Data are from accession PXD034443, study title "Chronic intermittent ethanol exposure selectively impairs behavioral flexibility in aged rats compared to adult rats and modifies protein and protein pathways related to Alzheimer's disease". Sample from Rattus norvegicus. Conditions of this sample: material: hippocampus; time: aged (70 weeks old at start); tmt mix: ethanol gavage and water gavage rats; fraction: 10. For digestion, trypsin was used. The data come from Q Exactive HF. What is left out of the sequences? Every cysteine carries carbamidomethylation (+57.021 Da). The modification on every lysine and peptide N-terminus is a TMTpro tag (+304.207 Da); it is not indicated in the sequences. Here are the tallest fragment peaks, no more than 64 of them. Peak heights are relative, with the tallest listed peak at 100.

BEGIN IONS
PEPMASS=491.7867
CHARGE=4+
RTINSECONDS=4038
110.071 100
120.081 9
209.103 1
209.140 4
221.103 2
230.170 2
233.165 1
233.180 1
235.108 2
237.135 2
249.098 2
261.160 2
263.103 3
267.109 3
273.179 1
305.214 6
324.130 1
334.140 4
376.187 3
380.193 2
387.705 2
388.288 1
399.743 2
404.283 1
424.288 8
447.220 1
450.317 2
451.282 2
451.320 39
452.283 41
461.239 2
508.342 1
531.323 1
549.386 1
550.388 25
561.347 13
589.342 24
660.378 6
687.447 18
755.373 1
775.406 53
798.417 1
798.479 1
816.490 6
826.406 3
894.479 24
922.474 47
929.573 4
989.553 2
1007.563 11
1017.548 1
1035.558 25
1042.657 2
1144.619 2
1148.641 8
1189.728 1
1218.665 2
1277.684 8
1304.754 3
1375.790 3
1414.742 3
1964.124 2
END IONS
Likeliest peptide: FHADFLLEHVK
Conf.: 99%
Calculated mass: 1963.1177 Da
Precursor mass error: +0.0 ppm
Explained intensity: 94%
Protein match: Biphenyl hydrolase like (Bphl, F7FBS0)
Location: 250-260
Taxon: Rattus norvegicus
Measured neutral mass: 1963.118 Da
Peaks accounted for: 451.320 -> y1, 550.388 -> y2, 687.447 -> y3, 816.490 -> y4, 929.573 -> y5, 1042.657 -> y6, 1189.728 -> y7, 1304.754 -> y8, 1375.790 -> y9, 452.283 -> b1, 589.342 -> b2, 660.378 -> b3, 775.406 -> b4, 922.474 -> b5, 1035.558 -> b6, 1148.641 -> b7, 1277.684 -> b8, 1414.742 -> b9, 798.479 -> y4-H2O, 399.743 -> y4-H2O 2+, 1017.548 -> b6-H2O, 424.288 -> a1, 561.347 -> a2, 894.479 -> a5, 1007.563 -> a6, 1964.124 -> precursor, 209.103 -> internal HA, 209.140 -> internal HV-CO, 233.165 -> internal FL-CO, 235.108 -> internal DF-CO, 237.135 -> internal HV, 249.098 -> internal EH-H2O, 261.160 -> internal FL, 263.103 -> internal DF, 267.109 -> internal EH, 324.130 -> internal HAD, 334.140 -> internal ADF, 376.187 -> internal DFL, 380.193 -> internal LEH, 110.071 -> immonium H, 120.081 -> immonium F, 305.214 -> tag ion